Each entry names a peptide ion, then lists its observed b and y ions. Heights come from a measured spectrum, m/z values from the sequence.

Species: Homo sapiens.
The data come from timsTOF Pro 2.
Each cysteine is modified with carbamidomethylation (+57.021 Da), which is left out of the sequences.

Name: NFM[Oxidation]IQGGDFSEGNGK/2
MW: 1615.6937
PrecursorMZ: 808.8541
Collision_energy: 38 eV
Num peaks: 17
262.119 57 b2
318.177 18 y3
375.199 26 y4
409.154 100 b3
504.241 21 y5
522.238 40 b4
591.273 26 y6
650.297 31 b5
707.318 21 b6
738.342 36 y7
853.369 38 y8
910.390 28 y9
967.412 45 y10
1095.470 20 y11
1208.554 13 y12
1242.510 11 b11
1355.590 17 y13

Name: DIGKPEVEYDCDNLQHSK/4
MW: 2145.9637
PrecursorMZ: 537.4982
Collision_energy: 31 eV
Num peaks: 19
371.204 85 y3
414.235 12 b4
499.262 56 y4
501.227 39 y8²⁺
511.287 36 b5
516.256 43 b9²⁺
558.741 59 y9²⁺
612.346 100 y5
640.330 43 b6
726.389 60 y6
739.398 23 b7
841.416 73 y7
867.375 30 y14²⁺
868.441 35 b8
1001.447 59 y8
1116.474 50 y9
1279.537 24 y10
1408.580 9 y11
1507.648 43 y12

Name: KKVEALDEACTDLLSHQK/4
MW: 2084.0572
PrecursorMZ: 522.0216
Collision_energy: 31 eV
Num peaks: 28
257.197 69 b2
275.171 59 y2
356.266 27 b3
392.732 79 b7²⁺
412.230 35 y3
457.253 74 b8²⁺
471.256 80 y8²⁺
485.308 38 b4
492.772 74 b9²⁺
499.262 65 y4
551.271 50 y9²⁺
556.345 58 b5
572.787 75 b10²⁺
586.790 51 y10²⁺
612.346 45 y5
623.311 76 b11²⁺
651.311 78 y11²⁺
669.429 55 b6
708.825 87 y12²⁺
725.430 76 y6
737.366 100 b13²⁺
765.367 56 y13²⁺
784.456 64 b7
840.457 53 y7
913.499 41 b8
941.505 68 y8
984.536 33 b9
1101.536 40 y9

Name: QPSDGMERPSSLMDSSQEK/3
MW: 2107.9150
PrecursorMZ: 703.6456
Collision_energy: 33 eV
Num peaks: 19
412.676 19 y7²⁺
469.218 53 y8²⁺
491.246 42 y4
512.734 99 y9²⁺
578.278 100 y5
604.777 64 y11²⁺
682.827 49 y12²⁺
693.305 48 y6
747.349 56 y13²⁺
812.869 50 y14²⁺
824.345 43 y7
841.380 54 y15²⁺
853.361 47 b16²⁺
898.893 44 y16²⁺
937.430 40 y8
942.409 41 y17²⁺
990.935 56 y18²⁺
1111.494 23 y10
1208.546 39 y11

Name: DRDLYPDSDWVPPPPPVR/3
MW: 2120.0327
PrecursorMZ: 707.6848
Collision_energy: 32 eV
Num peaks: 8
380.229 100 y7²⁺
468.293 53 y4
539.228 50 b9²⁺
565.346 96 y5
662.398 56 y6
759.451 50 y7
875.389 49 b7
1077.448 55 b9

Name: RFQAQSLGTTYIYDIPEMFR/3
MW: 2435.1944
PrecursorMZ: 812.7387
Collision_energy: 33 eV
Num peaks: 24
322.187 52 y2
340.165 75 y5²⁺
396.707 73 y6²⁺
432.235 49 b3
453.228 11 y3
592.294 41 y9²⁺
627.317 25 b11²⁺
631.331 42 b5
679.323 25 y5
683.859 10 b12²⁺
718.363 29 b6
765.391 58 b13²⁺
792.407 30 y6
803.385 49 y13²⁺
822.904 64 b14²⁺
831.447 23 b7
879.446 100 b15²⁺
888.469 26 b8
907.434 43 y7
989.516 47 b9
1070.498 21 y8
1090.564 36 b10
1253.627 17 b11
1366.711 35 b12

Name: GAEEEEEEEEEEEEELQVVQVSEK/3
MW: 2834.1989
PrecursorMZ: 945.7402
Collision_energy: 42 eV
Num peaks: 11
363.187 77 y3
462.256 57 y4
516.194 67 b5
590.314 55 y5
645.236 52 b6
689.383 48 y6
708.864 100 y12²⁺
774.279 45 b7
788.451 28 y7
916.510 57 y8
1290.449 61 b11

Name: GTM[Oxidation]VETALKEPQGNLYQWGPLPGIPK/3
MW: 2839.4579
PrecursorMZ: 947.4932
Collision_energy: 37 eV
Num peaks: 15
244.166 51 y2
405.180 29 b4
511.324 61 y5
721.461 42 y7
778.482 30 y8
793.398 100 b15²⁺
819.392 35 b8
882.975 34 y16²⁺
964.561 23 y9
1031.999 29 b18²⁺
1076.529 32 b10
1092.620 13 y10
1103.605 32 y20²⁺
1165.578 64 b21²⁺
1299.157 44 b24²⁺

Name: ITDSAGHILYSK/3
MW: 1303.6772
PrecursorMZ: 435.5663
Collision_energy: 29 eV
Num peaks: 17
234.145 54 y2
397.208 100 y3
398.203 35 b8²⁺
409.232 47 y7²⁺
444.751 48 y8²⁺
488.267 53 y9²⁺
510.292 63 y4
545.780 44 y10²⁺
596.304 75 y11²⁺
623.376 42 y5
682.315 19 b7
760.435 16 y6
795.400 29 b8
817.457 31 y7
888.494 52 y8
975.526 16 y9
1090.553 25 y10

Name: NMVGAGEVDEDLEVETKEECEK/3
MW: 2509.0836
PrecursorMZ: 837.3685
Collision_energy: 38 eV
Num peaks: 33
246.091 34 b2
276.155 23 y2
345.159 81 b3
402.181 53 b4
436.186 18 y3
473.218 36 b5
526.732 28 y8²⁺
530.239 23 b6
565.229 20 y4
576.266 17 y9²⁺
640.787 16 y10²⁺
659.282 13 b7
694.271 42 y5
697.329 14 y11²⁺
758.350 28 b8
819.364 5 y13²⁺
822.366 13 y6
873.377 18 b9
876.878 42 y14²⁺
923.414 15 y7
926.412 21 y15²⁺
990.933 28 y16²⁺
1019.444 79 y17²⁺
1037.960 4 b19²⁺
1052.456 11 y8
1054.962 28 y18²⁺
1083.473 100 y19²⁺
1133.007 82 y20²⁺
1151.525 18 y9
1230.531 17 b12
1280.568 11 y10
1393.651 9 y11
1508.678 13 y12

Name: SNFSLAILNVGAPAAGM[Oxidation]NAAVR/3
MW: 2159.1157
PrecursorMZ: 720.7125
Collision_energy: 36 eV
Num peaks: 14
274.187 71 y2
487.248 57 y10²⁺
530.305 67 y5
677.340 100 y6
733.388 69 b7
734.361 71 y7
805.398 44 y8
846.472 16 b8
876.436 29 y9
960.515 46 b9
973.488 65 y10
1101.547 40 y12
1187.642 36 b12
1200.615 46 y13